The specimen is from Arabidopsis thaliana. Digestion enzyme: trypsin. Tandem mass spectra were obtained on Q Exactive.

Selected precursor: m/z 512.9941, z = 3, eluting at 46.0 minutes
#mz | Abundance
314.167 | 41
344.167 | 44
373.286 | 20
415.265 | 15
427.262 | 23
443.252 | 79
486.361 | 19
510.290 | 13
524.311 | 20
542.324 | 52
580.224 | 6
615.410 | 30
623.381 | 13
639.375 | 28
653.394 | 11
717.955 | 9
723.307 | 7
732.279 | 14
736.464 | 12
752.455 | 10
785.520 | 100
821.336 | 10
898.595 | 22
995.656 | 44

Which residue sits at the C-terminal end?
K = lysine.

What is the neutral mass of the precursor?
With 1.00728 as the proton mass, (m/z − 1.00728) × 3 = 1535.960 Da.

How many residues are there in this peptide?
Number of residues: 14.

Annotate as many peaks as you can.
373.29 [y3] | 486.36 [y4] | 615.41 [y5] | 785.52 [y7] | 898.60 [y8] | 995.66 [y9] | 443.25 [b4] | 542.32 [b5] | 639.38 [b6] | 752.46 [b7] | 524.31 [b5-H2O] | 623.38 [internal PLVAEI]

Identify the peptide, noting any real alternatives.
* VTELVPLVAEILIK [0.99]